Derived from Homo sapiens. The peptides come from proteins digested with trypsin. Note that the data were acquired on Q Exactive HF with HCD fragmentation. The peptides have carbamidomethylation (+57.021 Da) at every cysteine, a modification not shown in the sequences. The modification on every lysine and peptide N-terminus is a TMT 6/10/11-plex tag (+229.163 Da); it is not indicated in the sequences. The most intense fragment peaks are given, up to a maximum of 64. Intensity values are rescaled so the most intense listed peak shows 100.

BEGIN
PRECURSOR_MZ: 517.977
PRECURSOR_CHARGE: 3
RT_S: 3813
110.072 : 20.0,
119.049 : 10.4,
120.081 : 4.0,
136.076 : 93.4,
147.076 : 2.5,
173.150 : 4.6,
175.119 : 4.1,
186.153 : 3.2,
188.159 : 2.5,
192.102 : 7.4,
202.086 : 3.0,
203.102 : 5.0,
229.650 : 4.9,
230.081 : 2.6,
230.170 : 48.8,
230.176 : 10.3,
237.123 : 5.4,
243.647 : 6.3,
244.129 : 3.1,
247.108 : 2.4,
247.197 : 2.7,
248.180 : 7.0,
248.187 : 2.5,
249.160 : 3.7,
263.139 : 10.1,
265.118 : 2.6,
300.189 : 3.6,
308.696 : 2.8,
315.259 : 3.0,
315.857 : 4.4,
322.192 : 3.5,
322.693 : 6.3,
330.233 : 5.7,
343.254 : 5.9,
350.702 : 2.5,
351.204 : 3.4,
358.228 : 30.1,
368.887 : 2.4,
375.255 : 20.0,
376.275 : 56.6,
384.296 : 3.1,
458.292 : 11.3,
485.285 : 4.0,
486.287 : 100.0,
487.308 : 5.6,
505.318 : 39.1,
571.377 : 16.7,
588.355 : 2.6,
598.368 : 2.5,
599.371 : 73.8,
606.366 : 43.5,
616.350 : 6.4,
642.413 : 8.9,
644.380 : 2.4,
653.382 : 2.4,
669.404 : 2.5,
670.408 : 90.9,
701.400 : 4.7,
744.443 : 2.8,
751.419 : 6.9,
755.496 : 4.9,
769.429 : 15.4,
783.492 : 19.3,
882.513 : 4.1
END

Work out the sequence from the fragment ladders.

At charge 3+, a precursor m/z of 517.977 gives a neutral mass of 1550.909 Da.

The y ions, taken from the C-terminus, build up from water plus a proton (19.018):
y1 376.275: +357.257 = K(+229.16)
y2 505.318: +129.043 = E
y3 606.366: +101.048 = T
y4 769.429: +163.063 = Y
y5 882.513: +113.084 = L/I
MH+ - last y ion: 669.40 = a stretch that the mass alone does not identify

b-ion ladder, read starting at the N-terminus, from a single proton (1.007):
b1 358.228: +357.221 = Q with the terminal +229.16
b2 486.287: +128.059 = Q
b3 599.371: +113.084 = L/I
b4 670.408: +71.037 = A
b5 783.492: +113.084 = L/I

The sequence assigned to this spectrum is QQLALYTEK, and its computed mass is 1550.907 Da. Caveat: nothing in these steps tells L from I.

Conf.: 99%
Fragment ions: 486.287 -> b2 | 136.076 -> Y immonium | 670.408 -> b4 | 599.371 -> b3 | 376.275 -> y1 | 230.170 -> intact tag | 606.366 -> y3 | 505.318 -> y2 | 358.228 -> b1 | 783.492 -> b5 | 571.377 -> a3 | 769.429 -> y4 | 458.292 -> a2 | 642.413 -> a4 | 751.419 -> y4-H2O | 330.233 -> a1 | 487.308 -> y2-H2O | 237.123 -> internal-YT-CO | 755.496 -> a5 | 882.513 -> y5 | 588.355 -> y3-H2O | 265.118 -> internal-YT | 247.108 -> internal-YT-H2O | 653.382 -> b4-NH3